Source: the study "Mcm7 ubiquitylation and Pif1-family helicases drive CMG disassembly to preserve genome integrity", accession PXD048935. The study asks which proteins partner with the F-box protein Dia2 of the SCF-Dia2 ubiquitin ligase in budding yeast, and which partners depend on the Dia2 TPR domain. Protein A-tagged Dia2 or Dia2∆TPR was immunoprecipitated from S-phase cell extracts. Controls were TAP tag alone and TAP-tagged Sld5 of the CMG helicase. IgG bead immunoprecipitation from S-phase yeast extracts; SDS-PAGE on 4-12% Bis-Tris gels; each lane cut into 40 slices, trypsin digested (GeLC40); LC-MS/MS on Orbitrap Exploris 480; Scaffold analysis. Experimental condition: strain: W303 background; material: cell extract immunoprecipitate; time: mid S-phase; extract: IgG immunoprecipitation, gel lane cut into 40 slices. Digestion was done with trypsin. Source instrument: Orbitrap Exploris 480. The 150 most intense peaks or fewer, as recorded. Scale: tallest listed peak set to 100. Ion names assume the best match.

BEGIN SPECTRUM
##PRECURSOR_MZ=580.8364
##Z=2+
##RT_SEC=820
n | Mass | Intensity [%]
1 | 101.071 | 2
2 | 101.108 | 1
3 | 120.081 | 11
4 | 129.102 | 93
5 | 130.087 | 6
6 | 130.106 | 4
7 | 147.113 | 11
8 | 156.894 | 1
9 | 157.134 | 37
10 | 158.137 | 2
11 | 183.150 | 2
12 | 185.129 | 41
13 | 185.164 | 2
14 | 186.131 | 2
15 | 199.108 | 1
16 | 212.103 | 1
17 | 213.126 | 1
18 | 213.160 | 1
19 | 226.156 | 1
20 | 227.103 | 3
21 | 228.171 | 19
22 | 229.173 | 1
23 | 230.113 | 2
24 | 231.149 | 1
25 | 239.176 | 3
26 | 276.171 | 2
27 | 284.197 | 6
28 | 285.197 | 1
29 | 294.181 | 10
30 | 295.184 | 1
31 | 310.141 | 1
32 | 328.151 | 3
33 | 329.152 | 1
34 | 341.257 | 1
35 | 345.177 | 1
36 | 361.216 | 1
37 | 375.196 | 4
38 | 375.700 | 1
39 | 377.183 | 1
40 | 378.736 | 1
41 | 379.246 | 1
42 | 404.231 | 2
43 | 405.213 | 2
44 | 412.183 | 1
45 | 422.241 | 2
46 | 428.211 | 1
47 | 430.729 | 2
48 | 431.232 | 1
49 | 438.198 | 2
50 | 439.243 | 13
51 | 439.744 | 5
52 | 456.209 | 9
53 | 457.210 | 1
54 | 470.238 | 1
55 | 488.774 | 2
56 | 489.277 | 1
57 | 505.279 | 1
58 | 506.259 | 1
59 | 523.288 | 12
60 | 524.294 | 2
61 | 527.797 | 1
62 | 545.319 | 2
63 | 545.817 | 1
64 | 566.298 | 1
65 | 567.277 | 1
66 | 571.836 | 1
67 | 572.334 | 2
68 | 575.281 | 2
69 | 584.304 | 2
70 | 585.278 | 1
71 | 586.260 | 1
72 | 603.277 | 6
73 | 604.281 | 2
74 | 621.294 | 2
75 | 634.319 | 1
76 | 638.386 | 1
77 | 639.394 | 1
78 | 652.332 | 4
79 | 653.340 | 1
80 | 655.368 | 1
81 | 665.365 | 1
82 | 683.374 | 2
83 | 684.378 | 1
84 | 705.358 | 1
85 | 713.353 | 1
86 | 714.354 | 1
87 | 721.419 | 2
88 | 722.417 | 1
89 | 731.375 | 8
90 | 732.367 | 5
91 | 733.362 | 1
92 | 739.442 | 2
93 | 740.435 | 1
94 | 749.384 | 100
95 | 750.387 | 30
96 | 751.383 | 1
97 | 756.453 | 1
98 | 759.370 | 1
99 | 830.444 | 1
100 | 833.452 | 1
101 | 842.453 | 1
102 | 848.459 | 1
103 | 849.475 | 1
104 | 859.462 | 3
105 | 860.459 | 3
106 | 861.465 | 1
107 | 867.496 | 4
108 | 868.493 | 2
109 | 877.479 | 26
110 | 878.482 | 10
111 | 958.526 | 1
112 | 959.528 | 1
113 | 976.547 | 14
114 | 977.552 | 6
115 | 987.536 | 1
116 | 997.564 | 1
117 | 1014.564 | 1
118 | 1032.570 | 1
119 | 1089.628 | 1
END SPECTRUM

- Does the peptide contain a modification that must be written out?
  Modifications to report: none.

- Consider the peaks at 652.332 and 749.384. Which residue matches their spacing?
  Difference 97.052, in line with proline (P) (residue mass 97.053).

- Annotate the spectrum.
  147.113 y1 +K, 294.181 y2 +F, 422.241 y3 +Q, 523.288 y4 +T, 652.332 y5 +E, 749.384 y6 +P, 375.196 y6^2, 877.479 y7 +K, 439.243 y7^2, 976.547 y8 +V, 488.774 y8^2, 1089.628 y9 +L, 545.319 y9^2, 185.129 b2 +AL, 284.197 b3 +V, 638.386 b6 +KPE, 739.442 b7 +T, 867.496 b8 +Q, 1014.564 b9 +F, 129.102 y1-H2O, 130.087 y1-NH3, 276.171 y2-H2O, 404.231 y3-H2O, 405.213 y3-NH3, 505.279 y4-H2O, 506.259 y4-NH3, 634.319 y5-H2O, 731.375 y6-H2O, 859.462 y7-H2O, 430.729 y7-NH3^2, 959.528 y8-NH3, 721.419 b7-H2O, 361.216 b7-H2O^2, 157.134 a2, 571.836 prec-H2O^2, 185.164 internal LV-CO, 199.108 internal PE-CO, 212.103 internal TQ-H2O, 213.160 internal LV, 226.156 internal KP, 227.103 internal PE, 228.171 internal VK, 230.113 internal TQ, 310.141 internal PET-H2O, 328.151 internal PET, 341.257 internal LVK, 377.183 internal TQF, 456.209 internal PETQ, 603.277 internal PETQF, 101.071 immonium Q, 101.108 immonium K, 120.081 immonium F, 130.106 y1-H2O M+1, 158.137 a2 M+1, 186.131 b2 M+1, 229.173 internal VK M+1, 295.184 y2 M+1, 329.152 internal PET M+1, 375.700 y6^2 M+1, 431.232 y7-NH3^2 M+1, 439.744 y7^2 M+1, 457.210 internal PETQ M+1, 489.277 y8^2 M+1, 524.294 y4 M+1, 545.817 y9^2 M+1, 604.281 internal PETQF M+1, 639.394 b6 M+1, 653.340 y5 M+1, 722.417 b7-H2O M+1, 750.387 y6 M+1, 860.459 y7-H2O M+1, 861.465 y7-H2O M+2, 868.493 b8 M+1, 878.482 y7 M+1, 977.552 y8 M+1

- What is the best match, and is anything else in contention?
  {"ALVKPETQFK": 0.99}